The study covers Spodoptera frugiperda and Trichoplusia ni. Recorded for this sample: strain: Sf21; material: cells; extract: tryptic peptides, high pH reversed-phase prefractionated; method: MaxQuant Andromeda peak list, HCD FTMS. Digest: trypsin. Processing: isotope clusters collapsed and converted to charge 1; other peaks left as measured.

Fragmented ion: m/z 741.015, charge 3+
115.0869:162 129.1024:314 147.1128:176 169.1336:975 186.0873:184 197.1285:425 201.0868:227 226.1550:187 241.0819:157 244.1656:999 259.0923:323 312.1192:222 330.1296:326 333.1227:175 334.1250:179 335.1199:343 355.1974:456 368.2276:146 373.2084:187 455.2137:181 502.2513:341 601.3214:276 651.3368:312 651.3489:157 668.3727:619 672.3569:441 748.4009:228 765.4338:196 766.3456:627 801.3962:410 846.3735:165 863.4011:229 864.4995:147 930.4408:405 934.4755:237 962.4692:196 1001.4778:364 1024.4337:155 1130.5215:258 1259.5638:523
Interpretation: KKS(+79.97)DVQPVEEAEEAVEEPK - long shot
Neutral mass: 2220.023 Da
Assignments: y1 at 147.1128 | y2 at 244.1656 | y3 at 373.2084 | y4 at 502.2513 | y5 at 601.3214 | y6 at 672.3569 | y7 at 801.3962 | y8 at 930.4408 | y9 at 1001.4778 | y10 at 1130.5215 | y11 at 1259.5638 | b2++ at 129.1024 | b6 at 766.3456 | b7 at 863.4011 | b8 at 962.4692 | y2-H2O at 226.1550 | y3-H2O at 355.1974 | b6-H3PO4 at 668.3727 | b7-NH3 at 846.3735 | b8-H3PO4 at 864.4995 | a8 at 934.4755 | internal PV-CO at 169.1336 | internal PV at 197.1285 | internal EA at 201.0868 | internal EE-H2O at 241.0819 | internal EE at 259.0923 | internal EEA-H2O at 312.1192 | internal EEA at 330.1296 | internal PVEE at 455.2137